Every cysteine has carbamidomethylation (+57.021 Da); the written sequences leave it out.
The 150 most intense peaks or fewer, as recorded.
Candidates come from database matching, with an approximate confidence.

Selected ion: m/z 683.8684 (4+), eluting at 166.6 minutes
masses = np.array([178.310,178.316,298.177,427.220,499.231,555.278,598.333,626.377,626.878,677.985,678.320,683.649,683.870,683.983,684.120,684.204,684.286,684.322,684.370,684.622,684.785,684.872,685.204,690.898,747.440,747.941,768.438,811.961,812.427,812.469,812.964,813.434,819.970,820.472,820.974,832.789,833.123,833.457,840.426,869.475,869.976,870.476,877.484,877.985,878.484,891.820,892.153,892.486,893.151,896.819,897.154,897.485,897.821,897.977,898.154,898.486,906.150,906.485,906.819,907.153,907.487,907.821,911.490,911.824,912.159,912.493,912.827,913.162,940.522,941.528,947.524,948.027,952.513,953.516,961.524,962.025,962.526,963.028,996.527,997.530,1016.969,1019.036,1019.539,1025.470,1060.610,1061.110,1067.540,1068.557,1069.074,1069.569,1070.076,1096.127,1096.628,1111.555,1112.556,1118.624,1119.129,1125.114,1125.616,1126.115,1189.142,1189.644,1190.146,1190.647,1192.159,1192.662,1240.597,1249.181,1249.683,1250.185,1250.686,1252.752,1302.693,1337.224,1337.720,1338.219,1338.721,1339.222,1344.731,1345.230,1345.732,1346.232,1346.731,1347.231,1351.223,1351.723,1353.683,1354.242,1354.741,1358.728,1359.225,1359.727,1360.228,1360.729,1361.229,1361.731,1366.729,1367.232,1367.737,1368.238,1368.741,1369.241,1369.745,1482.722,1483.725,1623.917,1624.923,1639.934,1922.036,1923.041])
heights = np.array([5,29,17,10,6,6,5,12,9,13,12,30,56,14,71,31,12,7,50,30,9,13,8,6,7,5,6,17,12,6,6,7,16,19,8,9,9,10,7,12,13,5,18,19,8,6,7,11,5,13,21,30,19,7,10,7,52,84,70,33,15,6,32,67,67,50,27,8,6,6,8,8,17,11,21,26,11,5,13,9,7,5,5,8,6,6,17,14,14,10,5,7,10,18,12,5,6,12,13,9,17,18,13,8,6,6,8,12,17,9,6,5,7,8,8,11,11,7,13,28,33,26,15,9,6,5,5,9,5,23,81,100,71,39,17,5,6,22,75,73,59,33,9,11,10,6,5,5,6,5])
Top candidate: YGNFDILRDELEVVLKDVLQEPK - high, 99%
Chemical formula: C124H198N30O39
Calculated mass: 2731.4432 Da
Matched intensity: 34%
Bonds covered: 15 of 22
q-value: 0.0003
From protein: Neprilysin (MME, P08473)
Taxon: Homo sapiens
Neutral mass: 2731.444 Da
Order not shown by the fragments: Y1-G2, N3-F4, V13-L15, E21-K23
Interpreted peaks: 499.231 c4+ | 598.333 z5+ | 626.377 z11++ | 626.878 z11++ isotope | 683.870 parent++++ | 684.120 parent++++ isotope | 690.898 z12++ | 747.440 z13++ | 747.941 z13++ isotope | 811.961 z14++ | 812.427 z7+ | 812.469 z14++ isotope | 812.964 z14++ 2nd isotope | 813.434 z7+H+ | 819.970 y14++ | 820.472 y14++ isotope | 820.974 y14++ 2nd isotope | 832.789 z21+++ | 833.123 z21+++ isotope | 833.457 z21+++ 2nd isotope | 840.426 c7+ | 869.475 z15++ | 869.976 z15++ isotope | 870.476 z15++ 2nd isotope | 877.484 y15++ | 877.985 y15++ isotope | 878.484 y15++ 2nd isotope | 911.490 parent+++ | 911.824 parent+++ isotope | 912.159 parent+++ 2nd isotope | 912.493 parent+++ 3rd isotope | 940.522 z8+ | 941.528 z8+H+ | 947.524 z16++ | 948.027 z16++ isotope | 961.524 c16++ | 962.025 c16++ isotope | 962.526 c16++ 2nd isotope | 963.028 c16++ 3rd isotope | 996.527 c8+ | 997.530 c8+ isotope | 1019.036 c17++ | 1019.539 c17++ isotope | 1060.610 z18++ | 1061.110 z18++ isotope | 1111.555 c9+ | 1112.556 c9+ isotope | 1125.114 c19++ | 1125.616 c19++ isotope | 1126.115 c19++ 2nd isotope | 1189.142 c20++ | 1189.644 c20++ isotope | 1190.146 c20++ 2nd isotope | 1190.647 c20++ 3rd isotope | 1240.597 c10+ | 1252.752 z11+H+ | 1366.729 parent++ | 1482.722 c12+ | 1483.725 c12+ isotope | 1623.917 z14+H+ | 1624.923 z14+H+ isotope | 1922.036 c16+ | 1923.041 c16+ isotope

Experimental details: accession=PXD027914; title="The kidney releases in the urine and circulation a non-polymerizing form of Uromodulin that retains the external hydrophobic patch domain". The origin of the sample is Homo sapiens. Experimental condition: method: Orbitrap Fusion Lumos, trypsin digest, EThcD. The proteins were cleaved with trypsin. The technique used to fragment the peptides was EThcD.